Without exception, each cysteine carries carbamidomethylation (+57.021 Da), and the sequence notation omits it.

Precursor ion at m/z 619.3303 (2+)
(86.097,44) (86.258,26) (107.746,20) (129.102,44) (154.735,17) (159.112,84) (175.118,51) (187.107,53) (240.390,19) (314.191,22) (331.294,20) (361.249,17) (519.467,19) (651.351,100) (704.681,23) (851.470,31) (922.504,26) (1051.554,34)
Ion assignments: 175.118 is y(1); 651.351 is y(5); 851.470 is y(7); 922.504 is y(8); 1051.554 is y(9); 187.107 is b(2); 159.112 is a(2); 86.097 is L/I immonium
Assignment: SVEASIPEHLR
Estimated confidence: confident, 99%
Mods: none
Elemental formula: C53H88N16O18
Calculated mass: 1236.6463 Da
Share of listed intensity explained: 65%
Bonds covered: 5 of 10
Taxon: Aspergillus brasiliensis
Neutral mass: 1236.646 Da
Residues whose order the peaks leave open: S1-V2, S5-I6, P7-L10

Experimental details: Source organism: Aspergillus brasiliensis CBS 101740. Sample details: strain: CBS 101740; material: conidia; treatment: untreated control; dose: 0 J/cm2. Protease for the digest: trypsin. The instrument was Q Exactive HF.